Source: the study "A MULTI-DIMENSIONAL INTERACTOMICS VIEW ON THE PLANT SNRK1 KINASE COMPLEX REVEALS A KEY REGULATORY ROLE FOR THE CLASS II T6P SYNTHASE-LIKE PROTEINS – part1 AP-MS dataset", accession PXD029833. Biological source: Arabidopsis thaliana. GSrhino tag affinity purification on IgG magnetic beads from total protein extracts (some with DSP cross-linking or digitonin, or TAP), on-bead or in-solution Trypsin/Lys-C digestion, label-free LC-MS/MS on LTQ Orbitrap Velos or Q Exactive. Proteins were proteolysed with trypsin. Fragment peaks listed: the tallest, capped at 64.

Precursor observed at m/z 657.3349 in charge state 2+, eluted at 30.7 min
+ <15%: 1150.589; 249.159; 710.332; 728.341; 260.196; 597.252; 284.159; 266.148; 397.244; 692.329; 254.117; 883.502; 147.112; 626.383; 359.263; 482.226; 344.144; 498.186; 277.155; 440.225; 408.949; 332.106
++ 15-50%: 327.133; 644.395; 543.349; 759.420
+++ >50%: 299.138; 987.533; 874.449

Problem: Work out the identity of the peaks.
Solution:
- y(1), 147.112
- int(YL-CO), 249.159
- y(2), 260.196
- int(PSV-H2O), 266.148
- int(YL), 277.155
- int(PSV), 284.159
- a(2), 299.138
- b(2), 327.133
- int(DDT), 332.106
- int(LDD), 344.144
- y(3), 359.263
- int(PSVI), 397.244
- y(5), 543.349
- y(6)-H2O, 626.383
- y(6), 644.395
- y(7), 759.420
- y(8), 874.449
- y(9), 987.533
- y(10), 1150.589

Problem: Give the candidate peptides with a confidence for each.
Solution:
1. YYLDDTPSVIK: confident, 99%

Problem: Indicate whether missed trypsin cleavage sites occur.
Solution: No missed cleavages.

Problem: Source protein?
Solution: Probable alpha,alpha-trehalose-phosphate synthase [UDP-forming] 11 (TPS11, Q9ZV48), residues 816 to 826; the same sequence is also encoded elsewhere (other genes: 3).

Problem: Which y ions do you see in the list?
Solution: y1, y2, y3, y5, y6, y7, y8, y9 and y10.

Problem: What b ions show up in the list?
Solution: b2.